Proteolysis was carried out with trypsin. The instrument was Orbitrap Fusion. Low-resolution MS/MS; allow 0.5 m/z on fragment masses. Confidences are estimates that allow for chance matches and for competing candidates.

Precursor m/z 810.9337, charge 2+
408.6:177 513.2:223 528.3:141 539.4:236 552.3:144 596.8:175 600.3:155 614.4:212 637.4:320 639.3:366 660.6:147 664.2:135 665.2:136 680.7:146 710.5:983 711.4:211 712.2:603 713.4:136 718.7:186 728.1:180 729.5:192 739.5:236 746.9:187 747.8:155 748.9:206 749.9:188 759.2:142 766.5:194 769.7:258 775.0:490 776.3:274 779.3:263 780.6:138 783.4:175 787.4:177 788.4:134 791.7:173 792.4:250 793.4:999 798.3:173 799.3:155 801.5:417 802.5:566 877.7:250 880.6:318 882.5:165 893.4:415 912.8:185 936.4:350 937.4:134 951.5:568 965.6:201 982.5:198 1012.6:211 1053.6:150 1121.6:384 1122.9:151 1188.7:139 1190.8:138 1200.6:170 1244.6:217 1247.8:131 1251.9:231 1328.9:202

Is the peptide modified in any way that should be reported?
Negative.

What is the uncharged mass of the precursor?
Computed: 1619.853 Da. Method: (m/z − 1.00728) × 2.

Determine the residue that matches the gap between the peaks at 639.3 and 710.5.
Gap of 71.2 observed, consistent with residue mass 71.0 for alanine (A).

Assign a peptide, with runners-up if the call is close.
* LASVEGQLLASTFER 99%

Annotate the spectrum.
b6-H2O 539.4, y4 552.3, y5 639.3, y6 710.5, y6 iso1 711.4, b8-H2O 780.6, b8 798.3, precursor-H2O 2+ 801.5, b9-H2O 893.4, y8 936.4, y8 iso1 937.4, b10-NH3 965.6, b10 982.5, y10 1121.6

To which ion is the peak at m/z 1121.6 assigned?
The peak at m/z 1121.6 is the ion y10, which here means the last 10 residues (GQLLASTFER), charge 1+.

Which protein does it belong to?
Uncharacterized protein (KP509_04G021100, A0A8T2UXX3), residues 951 to 965.